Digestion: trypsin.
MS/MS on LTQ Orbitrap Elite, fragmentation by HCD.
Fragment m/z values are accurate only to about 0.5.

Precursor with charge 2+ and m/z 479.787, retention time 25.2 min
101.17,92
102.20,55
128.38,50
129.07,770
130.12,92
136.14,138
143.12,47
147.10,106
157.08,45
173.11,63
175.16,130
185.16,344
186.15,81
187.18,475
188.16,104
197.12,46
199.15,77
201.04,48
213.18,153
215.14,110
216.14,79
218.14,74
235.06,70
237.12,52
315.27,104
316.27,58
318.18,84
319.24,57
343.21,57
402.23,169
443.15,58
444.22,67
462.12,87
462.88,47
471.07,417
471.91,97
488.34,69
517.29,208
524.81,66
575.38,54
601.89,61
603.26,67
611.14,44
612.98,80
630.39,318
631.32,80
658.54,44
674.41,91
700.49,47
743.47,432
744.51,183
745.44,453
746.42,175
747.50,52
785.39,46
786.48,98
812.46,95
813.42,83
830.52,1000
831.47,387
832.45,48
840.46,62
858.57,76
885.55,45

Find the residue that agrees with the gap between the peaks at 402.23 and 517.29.
The peaks are 115.06 apart, matching aspartate (D) with residue mass 115.03.

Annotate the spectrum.
175.16 → y1 +R
402.23 → y3 +NI
517.29 → y4 +D
630.39 → y5 +L
743.47 → y6 +L
830.52 → y7 +S
216.14 → b2 +KS
157.08 → y1-H2O
812.46 → y7-H2O
199.15 → b2-NH3
101.17 → a1
471.07 → parent-H2O++
631.32 → y5 13C
744.51 → y6 13C
831.47 → y7 13C

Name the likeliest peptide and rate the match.
- KSLLDNIR 99%

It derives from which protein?
Uncharacterized protein (Ccel_3392, B8I1P5, Ruminiclostridium cellulolyticum), residues 129 to 136.